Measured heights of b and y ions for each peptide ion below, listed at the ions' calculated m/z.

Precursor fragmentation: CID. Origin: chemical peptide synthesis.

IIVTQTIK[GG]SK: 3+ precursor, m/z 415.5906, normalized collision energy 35
147.1128 -> 10 y1
227.1754 -> 350 b2
234.1448 -> 70 y2
295.1870 -> 30 y4(2+)
326.2438 -> 30 b3
345.7109 -> 30 y5(2+)
409.7402 -> 10 y6(2+)
427.2915 -> 10 b4
460.2640 -> 90 y7(2+)
476.2827 -> 380 y3
506.3135 -> 20 b8(2+)
509.7982 -> 1000 y8(2+)
555.3501 -> 30 b5
566.3402 -> 170 y9(2+)
589.3668 -> 90 y4
656.3978 -> 80 b6
690.4145 -> 50 y5
818.4730 -> 10 y6

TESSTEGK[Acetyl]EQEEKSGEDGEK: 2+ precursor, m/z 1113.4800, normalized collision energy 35
333.1768 -> 240 y3
448.2038 -> 140 y4
506.2093 -> 10 b5
554.2437 -> 20 y10(2+)
560.2437 -> 10 b10(2+)
577.2464 -> 30 y5
634.2679 -> 230 y6
635.2519 -> 90 b6
692.2733 -> 10 b7
721.2999 -> 500 y7
767.8470 -> 40 y13(2+)
796.3577 -> 160 y14(2+)
796.8497 -> 50 b14(2+)
849.3948 -> 460 y8
860.8790 -> 70 y15(2+)
862.3788 -> 60 b8
889.8818 -> 40 b16(2+)
911.4029 -> 270 y16(2+)
947.3953 -> 60 b17(2+)
954.9189 -> 300 y17(2+)
975.9060 -> 20 b18(2+)
978.4374 -> 410 y9
991.4214 -> 70 b9
998.4349 -> 1000 y18(2+)
1040.4272 -> 90 b19(2+)
1062.9562 -> 40 y19(2+)
1119.4800 -> 10 b10
1235.5386 -> 250 y11
1248.5226 -> 80 b11
1364.5812 -> 570 y12
1377.5652 -> 170 b12
1505.6602 -> 100 b13
1534.6868 -> 130 y13
1591.7083 -> 590 y14
1592.6923 -> 300 b14
1649.7136 -> 50 b15
1720.7509 -> 100 y15
1778.7562 -> 160 b16
1821.7985 -> 20 y16
1893.7832 -> 690 b17
1908.8304 -> 20 y17
1950.8047 -> 20 b18
1995.8625 -> 20 y18

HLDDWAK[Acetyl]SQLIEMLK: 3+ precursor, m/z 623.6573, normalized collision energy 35
260.1969 -> 20 y2
373.7277 -> 10 y6(2+)
391.2374 -> 60 y3
437.7570 -> 20 y7(2+)
454.7167 -> 230 b7(2+)
481.2041 -> 70 b4
498.2327 -> 120 b8(2+)
520.2800 -> 200 y4
562.2620 -> 90 b9(2+)
566.3257 -> 80 y9(2+)
601.8443 -> 40 y10(2+)
633.3640 -> 220 y5
667.2834 -> 40 b5
675.3461 -> 210 b11(2+)
738.3206 -> 80 b6
739.8674 -> 220 b12(2+)
746.4481 -> 170 y6
805.3876 -> 320 b13(2+)
861.9296 -> 1000 b14(2+)
874.5067 -> 60 y7
908.4261 -> 140 b7
961.5387 -> 170 y8
995.4581 -> 20 b8
1123.5167 -> 30 b9
1131.6442 -> 20 y9
1236.6007 -> 10 b10

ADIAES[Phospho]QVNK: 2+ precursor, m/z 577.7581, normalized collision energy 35
187.0713 -> 30 b2
261.1557 -> 580 y2
300.1554 -> 470 b3
328.1442 -> 30 y5(2+)
360.2242 -> 180 y3
371.1925 -> 350 b4
392.6655 -> 10 y6(2+)
428.1840 -> 40 y7(2+)
484.7261 -> 1000 y8(2+)
488.2827 -> 110 y4
500.2351 -> 520 b5
542.2396 -> 90 y9(2+)
655.2811 -> 620 y5
667.2335 -> 20 b6
784.3237 -> 460 y6
795.2921 -> 70 b7
855.3608 -> 970 y7
894.3605 -> 440 b8
968.4448 -> 100 y8
1008.4034 -> 400 b9

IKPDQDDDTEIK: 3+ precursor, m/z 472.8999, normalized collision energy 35
147.1128 -> 10 y1
227.6366 -> 10 b4(2+)
242.1863 -> 170 b2
260.1969 -> 70 y2
291.6659 -> 30 b5(2+)
349.1794 -> 80 b6(2+)
360.6742 -> 20 y6(2+)
389.2395 -> 10 y3
406.6929 -> 50 b7(2+)
418.1876 -> 20 y7(2+)
454.2660 -> 50 b4
464.2064 -> 70 b8(2+)
490.2871 -> 60 y4
579.2515 -> 210 b10(2+)
582.3246 -> 20 b5
588.2568 -> 1000 y10(2+)
605.3141 -> 100 y5
635.7935 -> 20 b11(2+)
652.3043 -> 220 y11(2+)
697.3515 -> 20 b6
720.3410 -> 90 y6
835.3680 -> 70 y7

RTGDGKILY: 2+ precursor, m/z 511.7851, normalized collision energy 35
182.0812 -> 34 y1
295.1652 -> 218 y2
308.1641 -> 23 b6(2+)
364.7061 -> 322 b7(2+)
421.2481 -> 1000 b8(2+)
430.2045 -> 391 b4
487.2259 -> 34 b5
593.3657 -> 103 y5
615.3209 -> 368 b6
728.4050 -> 471 b7
841.4890 -> 46 b8

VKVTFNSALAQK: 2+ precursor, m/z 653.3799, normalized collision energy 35
228.1707 -> 160 b2
275.1714 -> 40 y2
309.1845 -> 50 y6(2+)
327.2391 -> 150 b3
346.2085 -> 90 y3
428.2867 -> 50 b4
459.2926 -> 70 y4
530.3297 -> 60 y5
575.3552 -> 70 b5
603.8457 -> 340 y11(2+)
617.3617 -> 110 y6
689.3981 -> 30 b6
731.4046 -> 230 y7
776.4301 -> 20 b7
847.4672 -> 50 b8
878.4730 -> 290 y8
960.5513 -> 110 b9
979.5208 -> 780 y9
1031.5884 -> 100 b10
1078.5891 -> 1000 y10
1159.6470 -> 90 b11

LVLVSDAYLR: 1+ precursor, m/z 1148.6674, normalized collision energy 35
451.2664 -> 30 y3
522.3035 -> 1000 y4
627.3712 -> 20 b6
637.3304 -> 50 y5
698.4083 -> 30 b7
724.3624 -> 30 y6
823.4308 -> 30 y7
861.4716 -> 60 b8
936.5149 -> 40 y8
974.5557 -> 30 b9
1035.5834 -> 20 y9

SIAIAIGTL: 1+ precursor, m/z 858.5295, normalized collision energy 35
272.1605 -> 10 b3
385.2445 -> 30 b4
403.2551 -> 10 y4
456.2816 -> 100 b5
474.2922 -> 50 y5
569.3657 -> 160 b6
587.3763 -> 30 y6
626.3872 -> 110 b7
658.4134 -> 50 y7
727.4349 -> 1000 b8
771.4974 -> 60 y8

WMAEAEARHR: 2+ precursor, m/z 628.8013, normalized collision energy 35
312.1779 -> 290 y2
318.1271 -> 180 b2
370.2015 -> 390 y6(2+)
389.1642 -> 120 b3
434.7228 -> 100 y7(2+)
468.2790 -> 40 y3
470.2414 -> 230 y8(2+)
473.2160 -> 40 b8(2+)
518.2068 -> 130 b4
535.7617 -> 170 y9(2+)
539.3161 -> 700 y4
541.7454 -> 100 b9(2+)
589.2439 -> 170 b5
668.3587 -> 70 y5
718.2865 -> 130 b6
739.3958 -> 160 y6
789.3236 -> 40 b7
868.4384 -> 40 y7
939.4755 -> 120 y8
945.4247 -> 460 b8
1082.4836 -> 1000 b9

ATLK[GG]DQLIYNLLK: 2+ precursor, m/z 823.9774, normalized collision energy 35
260.1969 -> 60 y2
373.2809 -> 90 y3
382.2393 -> 10 y6(2+)
438.7813 -> 10 y7(2+)
487.3239 -> 290 y4
528.3140 -> 230 b4
560.3240 -> 10 y9(2+)
580.8192 -> 20 b9(2+)
637.8406 -> 30 b10(2+)
643.3409 -> 180 b5
650.3872 -> 1000 y5
681.3930 -> 680 y10(2+)
694.3826 -> 80 b11(2+)
737.9351 -> 930 y11(2+)
750.9247 -> 40 b12(2+)
763.4713 -> 510 y6
771.3995 -> 140 b6
788.4589 -> 110 y12(2+)
876.5553 -> 270 y7
884.4836 -> 230 b7
997.5677 -> 480 b8
1004.6139 -> 330 y8
1119.6409 -> 940 y9
1160.6310 -> 210 b9
1274.6740 -> 80 b10
1361.7787 -> 120 y10
1387.7579 -> 110 b11
1474.8628 -> 10 y11
1500.8420 -> 150 b12

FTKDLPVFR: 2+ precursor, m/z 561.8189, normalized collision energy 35
175.1190 -> 30 y1
246.6263 -> 10 b4(2+)
249.1234 -> 50 b2
322.1874 -> 40 y2
377.2183 -> 50 b3
421.2558 -> 30 y3
437.7609 -> 770 y7(2+)
474.7631 -> 80 b8(2+)
488.2847 -> 250 y8(2+)
492.2453 -> 220 b4
518.3085 -> 760 y4
605.3293 -> 210 b5
631.3926 -> 540 y5
702.3821 -> 10 b6
746.4196 -> 1000 y6
801.4505 -> 30 b7
874.5145 -> 300 y7
948.5189 -> 40 b8
975.5622 -> 30 y8

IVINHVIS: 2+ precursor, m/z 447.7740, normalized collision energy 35
213.1598 -> 380 b2
219.1339 -> 90 y2
318.2024 -> 10 y3
326.2438 -> 40 b3
338.7107 -> 220 b6(2+)
341.6978 -> 40 y6(2+)
391.2320 -> 80 y7(2+)
395.2527 -> 1000 b7(2+)
440.2867 -> 30 b4
455.2613 -> 10 y4
569.3042 -> 100 y5
577.3456 -> 110 b5
676.4141 -> 600 b6
682.3882 -> 900 y6
781.4567 -> 50 y7
789.4981 -> 490 b7